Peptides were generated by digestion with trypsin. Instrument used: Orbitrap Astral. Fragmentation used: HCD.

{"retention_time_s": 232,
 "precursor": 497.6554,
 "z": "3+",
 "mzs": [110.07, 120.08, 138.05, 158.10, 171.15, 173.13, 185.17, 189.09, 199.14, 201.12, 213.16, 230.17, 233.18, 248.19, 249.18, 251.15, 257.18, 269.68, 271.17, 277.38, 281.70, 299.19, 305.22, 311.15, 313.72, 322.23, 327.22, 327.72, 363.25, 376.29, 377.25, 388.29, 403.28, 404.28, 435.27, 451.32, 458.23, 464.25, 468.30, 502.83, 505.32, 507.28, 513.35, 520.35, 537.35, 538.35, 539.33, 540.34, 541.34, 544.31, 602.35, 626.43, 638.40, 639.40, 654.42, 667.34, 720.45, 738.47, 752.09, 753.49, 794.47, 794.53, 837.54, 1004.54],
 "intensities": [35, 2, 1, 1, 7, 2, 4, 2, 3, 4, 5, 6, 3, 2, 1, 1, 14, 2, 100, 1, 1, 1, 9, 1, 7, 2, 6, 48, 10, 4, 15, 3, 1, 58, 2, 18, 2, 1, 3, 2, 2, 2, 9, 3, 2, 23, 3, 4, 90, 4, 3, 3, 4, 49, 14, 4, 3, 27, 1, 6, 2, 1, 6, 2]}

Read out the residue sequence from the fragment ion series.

For the precursor at m/z 497.6554 in charge state 3+, the neutral mass is 1489.944 Da.

Start at 19.018 (water plus a proton) and follow the y series from the C-terminus:
y1 451.32: +432.30 = K(+304.21)
y2 538.35: +87.03 = S
y3 639.40: +101.05 = T
y4 738.47: +99.07 = V
y5 837.54: +99.07 = V
From the last y ion to the intact peptide (MH+): 653.41 = a stretch that the mass alone does not identify

b series, N-terminal end first, starting from the mass of a proton (1.007):
b1 404.28: +403.27 = V with the terminal +304.21
b2 541.34: +137.06 = H
b3 654.42: +113.08 = L/I
b4 753.49: +99.07 = V

matched_peptide = [+304.2071]-VHIVVTSK[+304.2071]; calculated_mass = 1489.948 Da. Caveat: nothing in these steps tells L from I.

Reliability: very high, 99%
Fragment ions:
| m/z | ion |
|---|---|
| 110.07 | imm. H |
| 171.15 | internal VV-CO |
| 173.13 | internal VT-CO |
| 185.17 | internal IV-CO |
| 189.09 | internal TS |
| 199.14 | internal VV |
| 201.12 | internal VT |
| 213.16 | internal IV |
| 251.15 | internal HI |
| 269.68 | y2^2 |
| 271.17 | b2^2 |
| 305.22 | intact tag |
| 327.72 | b3^2 |
| 376.29 | a1 |
| 377.25 | b4^2 |
| 404.28 | b1 |
| 451.32 | y1 |
| 468.30 | b6-H2O^2 |
| 513.35 | a2 |
| 520.35 | y2-H2O |
| 538.35 | y2 |
| 541.34 | b2 |
| 626.43 | a3 |
| 639.40 | y3 |
| 654.42 | b3 |
| 720.45 | y4-H2O |
| 738.47 | y4 |
| 753.49 | b4 |
| 837.54 | y5 |